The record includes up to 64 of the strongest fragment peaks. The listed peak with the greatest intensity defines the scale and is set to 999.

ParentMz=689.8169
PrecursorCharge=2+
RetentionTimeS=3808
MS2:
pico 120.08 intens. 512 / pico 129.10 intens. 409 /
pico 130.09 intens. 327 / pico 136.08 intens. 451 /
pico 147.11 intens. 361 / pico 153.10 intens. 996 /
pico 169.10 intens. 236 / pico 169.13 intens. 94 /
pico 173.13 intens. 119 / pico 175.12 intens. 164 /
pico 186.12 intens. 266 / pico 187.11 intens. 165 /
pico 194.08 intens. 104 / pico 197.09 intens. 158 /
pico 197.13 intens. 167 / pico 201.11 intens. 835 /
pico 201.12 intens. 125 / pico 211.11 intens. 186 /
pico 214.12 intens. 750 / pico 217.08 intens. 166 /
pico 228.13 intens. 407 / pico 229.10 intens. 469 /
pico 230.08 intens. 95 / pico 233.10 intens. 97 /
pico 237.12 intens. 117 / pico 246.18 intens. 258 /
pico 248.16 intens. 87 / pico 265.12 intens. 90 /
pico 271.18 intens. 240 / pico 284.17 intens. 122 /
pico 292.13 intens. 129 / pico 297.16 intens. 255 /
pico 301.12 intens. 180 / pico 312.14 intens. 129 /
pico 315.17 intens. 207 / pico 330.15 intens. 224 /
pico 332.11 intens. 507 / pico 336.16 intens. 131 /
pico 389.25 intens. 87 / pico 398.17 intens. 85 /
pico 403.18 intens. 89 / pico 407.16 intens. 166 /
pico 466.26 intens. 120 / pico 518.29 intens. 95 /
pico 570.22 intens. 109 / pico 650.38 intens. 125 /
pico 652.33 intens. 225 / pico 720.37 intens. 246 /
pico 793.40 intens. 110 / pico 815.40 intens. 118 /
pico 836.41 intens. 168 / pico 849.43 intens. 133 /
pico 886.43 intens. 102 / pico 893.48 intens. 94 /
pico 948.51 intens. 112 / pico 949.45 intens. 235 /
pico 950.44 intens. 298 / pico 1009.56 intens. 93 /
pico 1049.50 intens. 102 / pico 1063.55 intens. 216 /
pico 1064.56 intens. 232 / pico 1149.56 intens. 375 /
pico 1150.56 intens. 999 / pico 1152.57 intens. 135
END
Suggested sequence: PMTYAYYQDVK
Posterior probability: 0.99
Other candidates: nothing close
Calculated monoisotopic mass: 1377.6275 Da | Share of listed intensity explained: 30% | Bond coverage: 7 of 10 | Termini: one end was not made by the enzyme | Order not shown by the fragments: P1-M2, Y7-D9
Fragment annotation:
* 129.10 = y1-H2O
* 130.09 = y1-NH3
* 136.08 = immonium Y
* 147.11 = y1
* 201.11 = a2
* 229.10 = b2
* 246.18 = y2
* 312.14 = b3-H2O
* 330.15 = b3
* 336.16 = int(TYA)
* 398.17 = int(YAY)
* 407.16 = int(YQD)
* 570.22 = int(YYQD)
* 652.33 = y5
* 815.40 = y6
* 886.43 = y7
* 1049.50 = y8

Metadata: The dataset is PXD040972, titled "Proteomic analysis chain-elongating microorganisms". Cell pellets lysed by bead beating in TEAB/NaDOC/B-PER, TCA precipitation, reduction, alkylation, trypsin digestion, HLB SPE; nanoLC C18 (EASY-nLC 1200) with Q Exactive Plus Orbitrap, DDA top 10, label-free quantification. Experimental condition: organism: Clostridium kluyveri-dominated enrichment culture; material: cell pellet; medium: mineral medium. The proteins were cleaved with trypsin. Fragmentation | HCD.